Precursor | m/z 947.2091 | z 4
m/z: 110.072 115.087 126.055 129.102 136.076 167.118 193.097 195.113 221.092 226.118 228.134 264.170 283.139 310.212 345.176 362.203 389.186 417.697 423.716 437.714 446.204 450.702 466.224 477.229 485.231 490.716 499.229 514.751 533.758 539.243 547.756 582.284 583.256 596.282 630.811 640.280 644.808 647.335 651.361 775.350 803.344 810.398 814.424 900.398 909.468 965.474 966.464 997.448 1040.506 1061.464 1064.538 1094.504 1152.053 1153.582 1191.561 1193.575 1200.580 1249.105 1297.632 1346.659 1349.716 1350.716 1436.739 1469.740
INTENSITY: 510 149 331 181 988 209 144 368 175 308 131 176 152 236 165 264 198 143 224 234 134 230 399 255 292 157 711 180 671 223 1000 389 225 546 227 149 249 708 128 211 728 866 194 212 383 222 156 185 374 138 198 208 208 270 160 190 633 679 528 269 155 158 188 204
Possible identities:
  YGPQYGHPPPPPPPPEYGPHADSPVLMVYGLDQSK via the M+1 peak [highly likely, 90%]
Modifications: none
Explained intensity: 71%
Source protein: Heterogeneous nuclear ribonucleoprotein L (HNRNPL, P14866)
Protein positions: 359-393
Species: Homo sapiens
Order not shown by the fragments: Y1-G2, P3-Q4, Y5-H7, P15-D22, P24-V25, G30-L31, Q33-K35
Peak labels: 547.76 is b10^2+, 136.08 is Y immonium, 810.40 is y7, 803.34 is b7, 499.23 is b9^2+, 647.34 is y6, 1249.11 is y23^2+, 1200.58 is y22^2+, 596.28 is b11^2+, 1297.63 is y24^2+, 110.07 is H immonium, 909.47 is y8, 1040.51 is y9, 195.11 is internal PP, 226.12 is internal PQ, 1153.58 is y10, 362.20 is y3, 477.23 is y4, 644.81 is b12^2+, 310.21 is internal PVL, 450.70 is b8^2+, 539.24 is b10-17^2+, 900.40 is b8, 775.35 is a7, 167.12 is internal PP-28, 1152.05 is y21^2+, 1094.50 is b10, 1436.74 is y13, 997.45 is b9, 129.10 is y1-18, 221.09 is b2, 345.18 is y3-17, 1191.56 is b11, 1350.72 is y12 isotope, 490.72 is b9-17^2+, 1349.72 is y12, 283.14 is internal GPQ, 193.10 is a2, 446.20 is b4

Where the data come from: Sample source (organism): Homo sapiens. Sample details: material: Burkitt lymphoma cells; extract: whole proteome; method: Q Exactive LC-MS/MS. Enzymatic digestion was performed using trypsin. Ions fragmented via HCD.